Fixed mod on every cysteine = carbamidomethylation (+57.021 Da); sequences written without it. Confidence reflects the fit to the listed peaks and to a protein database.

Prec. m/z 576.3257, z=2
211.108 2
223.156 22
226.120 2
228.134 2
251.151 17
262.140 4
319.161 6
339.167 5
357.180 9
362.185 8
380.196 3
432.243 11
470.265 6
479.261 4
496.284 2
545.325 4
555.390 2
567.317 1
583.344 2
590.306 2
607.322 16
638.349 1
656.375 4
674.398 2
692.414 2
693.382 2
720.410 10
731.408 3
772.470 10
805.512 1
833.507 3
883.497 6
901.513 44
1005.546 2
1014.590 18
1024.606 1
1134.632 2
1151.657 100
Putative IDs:
1. HIEVQILGDK (prob. 0.99)
Modifications: none | Monoisotopic mass: 1150.6346 Da | Error: +1.9 ppm | Bonds covered: 9 of 9 | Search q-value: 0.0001
Annotation: 223.156 a2; 228.134 VQ internal; 251.151 b2; 262.140 y2; 319.161 y3; 339.167 EVQ-H2O internal; 357.180 EVQ internal; 362.185 b3-H2O; 380.196 b3; 432.243 y4; 470.265 IEVQ internal; 479.261 b4; 545.325 y5; 567.317 p-H2O++; 607.322 b5; 692.414 a6; 720.410 b6; 772.470 y7; 883.497 y8-H2O; 901.513 y8; 1005.546 b9; 1014.590 y9

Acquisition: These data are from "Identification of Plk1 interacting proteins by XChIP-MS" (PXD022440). Organism of origin: Xenopus laevis. Conditions of this sample: material: chromatin immunoprecipitate from sperm nuclei replicated in egg extract; extract: formaldehyde cross-linked chromatin immunoprecipitation, in-gel tryptic digest. Proteolytic enzyme: trypsin. Instrument: TripleTOF 4600.